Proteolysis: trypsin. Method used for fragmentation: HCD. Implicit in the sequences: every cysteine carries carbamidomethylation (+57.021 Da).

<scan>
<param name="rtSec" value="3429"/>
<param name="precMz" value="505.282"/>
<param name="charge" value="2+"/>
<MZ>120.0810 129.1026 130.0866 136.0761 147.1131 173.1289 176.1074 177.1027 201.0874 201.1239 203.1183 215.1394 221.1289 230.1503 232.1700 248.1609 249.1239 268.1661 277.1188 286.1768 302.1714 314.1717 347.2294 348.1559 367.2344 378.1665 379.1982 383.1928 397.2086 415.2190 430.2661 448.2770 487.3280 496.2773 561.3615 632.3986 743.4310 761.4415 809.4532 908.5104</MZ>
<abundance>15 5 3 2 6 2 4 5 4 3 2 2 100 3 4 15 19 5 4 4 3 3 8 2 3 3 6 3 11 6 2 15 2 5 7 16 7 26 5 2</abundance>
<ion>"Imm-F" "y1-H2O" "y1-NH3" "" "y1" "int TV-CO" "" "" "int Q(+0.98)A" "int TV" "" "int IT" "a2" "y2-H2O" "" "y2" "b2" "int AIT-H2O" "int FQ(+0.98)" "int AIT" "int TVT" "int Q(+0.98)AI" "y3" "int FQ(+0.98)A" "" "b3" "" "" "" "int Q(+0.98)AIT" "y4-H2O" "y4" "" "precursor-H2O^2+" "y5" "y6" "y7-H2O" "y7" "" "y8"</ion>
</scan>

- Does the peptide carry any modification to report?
  Yes. Modification(s): deamidation on Q3.

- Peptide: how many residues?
  Peptide length = 9 residues.

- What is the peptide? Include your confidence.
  {"TFQ(+0.98)AITVTK": "99%"}

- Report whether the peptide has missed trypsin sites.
  Missed cleavages: none.

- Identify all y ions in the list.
  y1, y2, y3, y4, y5, y6, y7 and y8.

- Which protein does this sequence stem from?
  Alpha-fetoprotein (AFP, P02771), residues 234 to 242.